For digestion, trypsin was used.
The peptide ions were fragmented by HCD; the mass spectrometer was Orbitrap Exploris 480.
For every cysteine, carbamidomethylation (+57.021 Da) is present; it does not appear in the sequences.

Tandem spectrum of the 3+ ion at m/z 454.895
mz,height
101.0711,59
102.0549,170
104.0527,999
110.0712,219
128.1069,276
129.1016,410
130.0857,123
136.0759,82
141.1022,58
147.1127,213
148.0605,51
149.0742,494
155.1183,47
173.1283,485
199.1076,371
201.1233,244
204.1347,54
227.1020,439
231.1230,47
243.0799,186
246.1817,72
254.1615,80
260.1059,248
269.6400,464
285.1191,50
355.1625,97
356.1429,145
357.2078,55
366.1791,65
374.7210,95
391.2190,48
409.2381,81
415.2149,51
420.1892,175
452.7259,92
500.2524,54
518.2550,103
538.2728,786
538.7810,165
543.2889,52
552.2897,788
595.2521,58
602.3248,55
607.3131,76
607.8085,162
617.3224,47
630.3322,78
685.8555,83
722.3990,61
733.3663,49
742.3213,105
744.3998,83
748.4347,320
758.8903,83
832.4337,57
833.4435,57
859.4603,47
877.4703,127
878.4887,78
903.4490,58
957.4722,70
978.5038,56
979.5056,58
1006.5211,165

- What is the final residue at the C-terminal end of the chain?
  Lysine [K].

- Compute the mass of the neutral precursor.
  1361.663 Da, which is the difference m/z − 1.00728 multiplied by 3.

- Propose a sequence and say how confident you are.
  MQPEEPNKYVK 99%

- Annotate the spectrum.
  y1 (147.1127), y2 (246.1817), y6 (748.4347), y6^2 (374.7210), y7 (877.4703), y8 (1006.5211), y9^2 (552.2897), b2 (260.1059), y1-H2O (129.1016), y1-NH3 (130.0857), y7-H2O (859.4603), y9-H2O^2 (543.2889), y10-H2O^2 (607.3131), y10-NH3^2 (607.8085), b2-NH3 (243.0799), internal QPE (355.1625), internal PEE (356.1429), internal PNKYV (602.3248), imm Q (101.0711), imm E (102.0549), imm M (104.0527), imm Y (136.0759)

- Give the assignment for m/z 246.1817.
  The ion y2 accounts for m/z 246.1817: the last 2 residues (VK), charge 1+.

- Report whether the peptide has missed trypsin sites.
  Yes; the enzyme missed 1, after K8.

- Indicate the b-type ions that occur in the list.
  b2.